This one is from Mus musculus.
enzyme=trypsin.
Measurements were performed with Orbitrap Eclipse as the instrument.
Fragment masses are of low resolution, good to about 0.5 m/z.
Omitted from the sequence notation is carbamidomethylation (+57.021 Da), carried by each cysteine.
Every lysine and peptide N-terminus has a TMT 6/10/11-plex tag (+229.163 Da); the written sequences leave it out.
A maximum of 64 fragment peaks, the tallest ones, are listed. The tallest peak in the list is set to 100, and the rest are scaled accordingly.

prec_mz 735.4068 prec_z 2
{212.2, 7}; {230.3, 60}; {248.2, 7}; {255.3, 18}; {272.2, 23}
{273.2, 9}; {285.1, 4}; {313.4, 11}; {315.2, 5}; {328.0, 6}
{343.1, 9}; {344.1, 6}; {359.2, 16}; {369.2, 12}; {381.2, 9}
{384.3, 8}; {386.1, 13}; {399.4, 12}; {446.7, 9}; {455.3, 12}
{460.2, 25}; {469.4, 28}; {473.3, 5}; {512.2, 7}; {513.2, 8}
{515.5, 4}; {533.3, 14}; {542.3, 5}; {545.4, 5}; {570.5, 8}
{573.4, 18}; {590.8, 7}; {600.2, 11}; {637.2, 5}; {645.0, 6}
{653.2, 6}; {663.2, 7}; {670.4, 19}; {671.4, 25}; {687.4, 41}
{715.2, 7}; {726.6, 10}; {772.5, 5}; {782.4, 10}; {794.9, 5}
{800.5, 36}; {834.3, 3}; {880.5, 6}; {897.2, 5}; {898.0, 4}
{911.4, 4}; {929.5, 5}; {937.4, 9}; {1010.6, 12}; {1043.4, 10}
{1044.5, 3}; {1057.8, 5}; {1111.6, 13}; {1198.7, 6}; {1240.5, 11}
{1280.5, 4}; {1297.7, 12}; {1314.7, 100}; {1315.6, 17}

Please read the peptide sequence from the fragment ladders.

The neutral mass of the precursor (m/z 735.4068, 2+) is 1468.799 Da.

y series, C-terminal residue first, counted from water plus a proton (19.018):
y2 272.2: +253.2 = a gap that could be P + R
y3 386.1: +113.9 = N
y4 533.3: +147.2 = F
y? 1010.6: +477.3 = an unresolved gap
y? 1111.6: +101.0 = T
Between the last y ion and the whole peptide (MH+): 358.2 = E with the terminal +229.16

b ions: N-terminus first, starting mass one proton (1.007):
b1 359.2: +358.2 = E with the terminal +229.16
b2 460.2: +101.0 = T
b3 573.4: +113.2 = L/I
b4 687.4: +114.0 = N
b5 800.5: +113.1 = L/I
b? 1198.7: +398.2 = an unresolved gap
From the last b ion to the whole peptide (MH+ - H2O): 253.1 = a gap that could be P + R

From b 800.5, y 533.3 and the neutral mass: 137.0 = H

Putting the steps together: ETLNLHFN{253.2}. This is not a full sequence. Each L may be isoleucine.

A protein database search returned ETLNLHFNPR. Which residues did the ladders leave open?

253.2: PR, 253.154 by calculation
Total: 1468.799 Da calculated, 1468.799 Da from the precursor.

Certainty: very high, 99%
Peak assignments:
m/z 255.3: y2-NH3
m/z 272.2: y2
m/z 359.2: b1
m/z 369.2: y3-NH3
m/z 386.1: y3
m/z 460.2: b2
m/z 469.4: b6++
m/z 533.3: y4
m/z 545.4: a3
m/z 573.4: b3
m/z 670.4: b4-NH3 or y5
m/z 687.4: b4
m/z 726.6: prec-H2O++
m/z 772.5: a5
m/z 800.5: b5
m/z 880.5: y7-NH3
m/z 1010.6: y8
m/z 1111.6: y9
m/z 1198.7: b8